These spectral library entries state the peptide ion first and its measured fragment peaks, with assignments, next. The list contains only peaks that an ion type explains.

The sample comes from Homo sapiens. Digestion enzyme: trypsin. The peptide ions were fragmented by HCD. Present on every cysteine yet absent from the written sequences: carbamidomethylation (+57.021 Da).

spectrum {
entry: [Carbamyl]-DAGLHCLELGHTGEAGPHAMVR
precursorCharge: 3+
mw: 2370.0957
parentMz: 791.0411
175.119 -- 0.51 y1;
230.077 -- 0.20 b2;
287.099 -- 0.69 b3;
298.098 -- 0.18 int(HC);
405.229 -- 0.20 y3;
476.264 -- 0.20 y4;
537.242 -- 0.27 b5;
540.224 -- 0.23 int(HCLE);
563.277 -- 0.26 y11++;
674.312 -- 0.23 b12++;
697.276 -- 0.17 b6;
710.380 -- 0.37 y6;
767.401 -- 0.53 y7;
781.376 -- 0.17 y15++;
785.368 -- 0.31 precursor-NH3+++;
838.434 -- 0.75 y8;
917.940 -- 0.42 y17++;
939.401 -- 0.21 b8;
967.480 -- 0.20 y9;
986.469 -- 0.33 y18++;
1024.500 -- 1.00 y10;
1109.511 -- 0.35 b10;
1125.548 -- 0.90 y11;
1319.628 -- 0.25 y13
}
Reliability: confident, 99%

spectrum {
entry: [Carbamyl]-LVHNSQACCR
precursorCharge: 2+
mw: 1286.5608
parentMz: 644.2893
110.072 -- 0.54 H immonium;
129.102 -- 0.10 a1;
157.097 -- 0.29 b1;
175.118 -- 0.10 y1;
237.135 -- 0.10 int(VH);
252.109 -- 0.10 int(HN);
256.165 -- 0.02 b2;
335.149 -- 0.02 y2;
365.227 -- 0.03 a3;
393.223 -- 0.17 b3;
495.179 -- 0.03 y3;
507.267 -- 0.08 b4;
507.699 -- 0.02 y8-H2O++;
508.198 -- 0.14 y8-NH3++;
516.708 -- 1.00 y8++;
557.727 -- 0.07 y9-NH3++;
566.240 -- 0.31 y9++;
635.773 -- 0.30 precursor-NH3++;
694.272 -- 0.08 y5;
764.286 -- 0.02 y6-NH3;
781.307 -- 0.33 y6;
895.349 -- 0.64 y7;
1032.408 -- 0.26 y8
}
Reliability: confident, 99%

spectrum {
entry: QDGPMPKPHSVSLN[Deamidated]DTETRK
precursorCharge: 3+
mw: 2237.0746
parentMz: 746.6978
101.071 -- 0.21 a1;
110.071 -- 0.25 H immonium;
129.102 -- 0.60 y1-H2O;
147.112 -- 0.21 y1;
201.123 -- 0.40 int(SL);
226.154 -- 0.20 int(PK);
229.118 -- 0.93 int(LN[Deamidated]);
244.091 -- 0.25 b2;
381.139 -- 0.31 b4-NH3;
529.740 -- 0.11 b10-NH3++;
634.348 -- 0.27 y5;
665.666 -- 0.22 y18+++;
740.692 -- 0.34 precursor-H2O+++;
741.025 -- 1.00 precursor-NH3+++;
742.871 -- 0.36 y13++;
749.372 -- 0.20 y6;
855.434 -- 0.53 y15++;
864.411 -- 0.42 y7;
977.482 -- 0.21 y8;
997.997 -- 0.34 y18++;
1064.519 -- 0.48 y9;
1250.604 -- 0.17 y11
}
Reliability: confident, 99%

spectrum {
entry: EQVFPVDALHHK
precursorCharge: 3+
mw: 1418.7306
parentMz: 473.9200
110.072 -- 0.29 H immonium;
120.081 -- 0.86 F immonium;
129.102 -- 0.77 y1-H2O;
147.113 -- 0.24 y1;
169.133 -- 0.45 int(PV-CO);
197.128 -- 0.22 int(PV);
240.098 -- 0.60 b2-H2O;
251.150 -- 0.16 int(LH);
266.160 -- 0.13 y2-H2O;
284.173 -- 0.24 y2;
339.167 -- 0.29 b3-H2O;
449.748 -- 0.25 y8-H2O++;
458.753 -- 1.00 y8++;
523.287 -- 0.15 y9-H2O++;
532.289 -- 0.29 y9++;
605.348 -- 0.16 y5;
633.334 -- 0.13 int(PVDALH);
720.378 -- 0.62 y6;
819.451 -- 0.27 y7;
916.501 -- 0.22 y8
}
Reliability: confident, 99%

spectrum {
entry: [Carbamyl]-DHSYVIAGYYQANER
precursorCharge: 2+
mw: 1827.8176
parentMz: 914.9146
175.119 -- 0.19 y1;
225.098 -- 0.07 int(HS);
296.099 -- 0.31 b2;
365.122 -- 0.22 b3-H2O;
383.129 -- 0.39 b3;
518.196 -- 0.10 a4;
528.183 -- 0.47 b4-H2O;
546.194 -- 0.47 b4;
645.263 -- 0.82 b5;
758.352 -- 0.24 b6;
780.367 -- 0.11 y6;
829.383 -- 0.12 b7;
835.896 -- 0.18 y14++;
836.402 -- 0.23 y14++ isotope;
906.403 -- 0.36 precursor-NH3++;
1000.447 -- 0.70 y8;
1071.489 -- 1.00 y9;
1184.571 -- 0.89 y10;
1283.640 -- 0.58 y11;
1533.727 -- 0.28 y13
}
Reliability: confident, 99%